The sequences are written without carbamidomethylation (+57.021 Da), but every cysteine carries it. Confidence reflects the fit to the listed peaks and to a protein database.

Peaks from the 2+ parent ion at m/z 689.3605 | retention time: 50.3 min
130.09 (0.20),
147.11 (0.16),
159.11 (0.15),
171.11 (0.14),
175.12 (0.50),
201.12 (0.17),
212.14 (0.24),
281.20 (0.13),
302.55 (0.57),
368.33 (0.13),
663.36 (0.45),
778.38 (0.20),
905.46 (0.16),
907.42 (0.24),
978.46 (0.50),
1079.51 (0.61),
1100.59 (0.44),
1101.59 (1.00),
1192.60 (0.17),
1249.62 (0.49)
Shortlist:
1. KGLTAEDVNGAFR | very high, 99%
Modifications: none | Theoretical neutral mass: 1376.7048 Da | Precursor mass error: +1.2 ppm | Cleavages seen: 8 of 12 | Source protein: Glyceraldehyde-3-phosphate dehydrogenase (KK1_019487, A0A151TCW6) | Protein positions: 332-344 | Organism: Cajanus cajan
Annotated peaks:
171.11,internal GL
175.12,y1+
281.20,b3-H2O+
663.36,y6+
778.38,y7+
907.42,y8+
978.46,y9+
1079.51,y10+
1192.60,y11+
1249.62,y12+

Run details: The sample analysed here came from Cajanus cajan. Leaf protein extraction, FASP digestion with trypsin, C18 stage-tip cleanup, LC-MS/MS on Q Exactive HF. Digestion enzyme: trypsin. Note that the instrument was Q Exactive HF.